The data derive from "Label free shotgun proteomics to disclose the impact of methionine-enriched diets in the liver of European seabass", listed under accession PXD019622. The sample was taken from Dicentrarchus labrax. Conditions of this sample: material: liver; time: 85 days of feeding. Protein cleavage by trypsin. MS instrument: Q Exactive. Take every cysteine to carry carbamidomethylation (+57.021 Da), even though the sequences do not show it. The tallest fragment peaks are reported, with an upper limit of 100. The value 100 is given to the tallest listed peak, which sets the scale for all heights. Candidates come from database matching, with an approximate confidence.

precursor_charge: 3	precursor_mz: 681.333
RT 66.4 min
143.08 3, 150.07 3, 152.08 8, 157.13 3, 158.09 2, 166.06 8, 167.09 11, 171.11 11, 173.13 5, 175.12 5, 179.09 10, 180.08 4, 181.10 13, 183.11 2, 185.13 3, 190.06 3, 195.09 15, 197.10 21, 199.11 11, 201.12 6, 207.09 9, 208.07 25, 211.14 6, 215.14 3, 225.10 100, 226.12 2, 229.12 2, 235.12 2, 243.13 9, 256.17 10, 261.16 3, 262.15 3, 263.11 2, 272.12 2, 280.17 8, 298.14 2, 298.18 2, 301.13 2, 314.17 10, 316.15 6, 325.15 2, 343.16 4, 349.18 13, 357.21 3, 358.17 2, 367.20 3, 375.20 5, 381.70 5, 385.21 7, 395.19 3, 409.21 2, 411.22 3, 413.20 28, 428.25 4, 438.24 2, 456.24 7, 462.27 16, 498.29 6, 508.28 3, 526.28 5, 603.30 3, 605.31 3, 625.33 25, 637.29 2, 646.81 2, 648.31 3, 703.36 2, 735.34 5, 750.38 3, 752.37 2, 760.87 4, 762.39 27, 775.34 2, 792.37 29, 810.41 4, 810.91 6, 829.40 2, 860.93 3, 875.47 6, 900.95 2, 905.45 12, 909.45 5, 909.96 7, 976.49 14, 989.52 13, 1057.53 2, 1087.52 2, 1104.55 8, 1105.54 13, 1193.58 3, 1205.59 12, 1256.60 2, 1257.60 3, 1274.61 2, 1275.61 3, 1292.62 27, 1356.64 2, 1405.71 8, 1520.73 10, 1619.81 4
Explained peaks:
y1 +R 175.12
y2 +S 262.15
y3 +S 349.18
y4 +L 462.27
y5 +Y 625.33
y6 +H 762.39
y6++ 381.70
y7 +L 875.47
y7++ 438.24
y8 +N 989.52
y9 +D 1104.55
y10 +T 1205.59
y10++ 603.30
y11 +S 1292.62
y11++ 646.81
y12 +L 1405.71
y12++ 703.36
y13 +D 1520.73
y13++ 760.87
y14 +V 1619.81
y14++ 810.41
y15++ +T 860.93
y16++ +P 909.45
b2 +SH 225.10
b6 637.29
b7 +L 750.38
y1-NH3 158.09
y9-NH3 1087.52
y11-H2O 1274.61
b2-H2O 207.09
a2 197.10
int. PT-CO 171.11
int. TV-CO 173.13
int. PT-H2O 181.10
int. TV-H2O 183.11
int. PT 199.11
int. TV 201.12
int. DL 229.12
int. HP 235.12
int. PTV-H2O 280.17
int. TVD-H2O 298.14
int. PTV 298.18
int. HY 301.13
int. TVD 316.15
int. DNL 343.16
int. PTVD 413.20
int. PTVDL 526.28
y14++ iso1 810.91
y16++ iso1 909.96
y11-H2O iso1 1275.61
Assignment: SHPTVDLSTDNLHYLSSR
ID confidence: 99%
Modified residues: none
Formula: C87H136N26O31
Calculated monoisotopic mass: 2040.9865 Da
Backbone bonds with an ion: 16 of 17
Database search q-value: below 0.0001
Protein: Serine protease 59, putative (prss59, A0A8C4GZ37)
Position in protein: 123-140
Taxon: Dicentrarchus labrax
Neutral mass: 2040.977 Da
Probable second peptide in the scan: AALEALGSCLNNK/2 at m/z 680.85, with b2 143.08, b3 256.17, y2 261.16, y3 375.20, b4 385.21, b5 456.24, y5 648.31, y6 735.34, y7 792.37, y8 905.45, y9 976.49, y10 1105.54